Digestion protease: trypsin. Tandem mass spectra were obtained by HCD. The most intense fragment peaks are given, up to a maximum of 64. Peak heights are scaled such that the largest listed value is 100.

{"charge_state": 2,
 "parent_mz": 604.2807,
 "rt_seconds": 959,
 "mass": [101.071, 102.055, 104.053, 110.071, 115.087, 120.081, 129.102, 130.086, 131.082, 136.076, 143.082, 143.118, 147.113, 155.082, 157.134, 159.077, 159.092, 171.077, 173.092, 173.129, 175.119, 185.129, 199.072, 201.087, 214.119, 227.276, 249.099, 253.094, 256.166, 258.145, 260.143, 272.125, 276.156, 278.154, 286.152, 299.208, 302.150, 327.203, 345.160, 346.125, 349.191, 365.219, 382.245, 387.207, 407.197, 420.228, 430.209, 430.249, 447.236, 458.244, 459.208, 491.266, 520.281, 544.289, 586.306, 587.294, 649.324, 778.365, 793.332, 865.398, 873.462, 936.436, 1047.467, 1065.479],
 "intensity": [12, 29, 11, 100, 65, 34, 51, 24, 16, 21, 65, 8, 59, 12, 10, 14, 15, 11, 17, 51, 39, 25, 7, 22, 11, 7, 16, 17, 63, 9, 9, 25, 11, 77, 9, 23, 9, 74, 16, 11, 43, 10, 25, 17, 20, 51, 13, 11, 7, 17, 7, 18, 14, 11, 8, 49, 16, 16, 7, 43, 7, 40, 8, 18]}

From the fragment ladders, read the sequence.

In neutral form, the 2+ precursor at m/z 604.2807 has a mass of 1206.547 Da.

With water plus a proton (19.018) as the starting point, the y ladder from the C-terminus reads:
y1 147.113: +128.095 = K
y2 276.156: +129.043 = E
y3 407.197: +131.041 = M
y4 520.281: +113.084 = L/I
y5 649.324: +129.043 = E
y6 778.365: +129.041 = E
y7 865.398: +87.033 = S
y8 936.436: +71.038 = A
y9 1065.479: +129.043 = E
Remainder from the last y ion to MH+: 142.08 = maybe A + A

The b ladder begins at 1.007 (a proton) and is read from the N-terminus:
b2 143.082: +142.075 = maybe A + A
b3 272.125: +129.043 = E

Reading, N- to C-terminus: [gap 142.075]EASEELMEK (unresolved stretches are given as masses). Read L as L or I.

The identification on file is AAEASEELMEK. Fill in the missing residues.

AA accounts for the 142.075 gap (calc. 142.074).
Its calculated mass is 1206.544 Da, and the precursor gives 1206.547.

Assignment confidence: 0.99
Assignments:
imm. E	102.055
imm. M	104.053
a2	115.087
y1-H2O	129.102
y1-NH3	130.086
b2	143.082
y1	147.113
y2-H2O	258.145
b3	272.125
y2	276.156
int(SEE)	346.125
y3	407.197
int(SEEL)	459.208
y4	520.281
y5	649.324
y6	778.365
y7	865.398
y8	936.436
y9-H2O	1047.467
y9	1065.479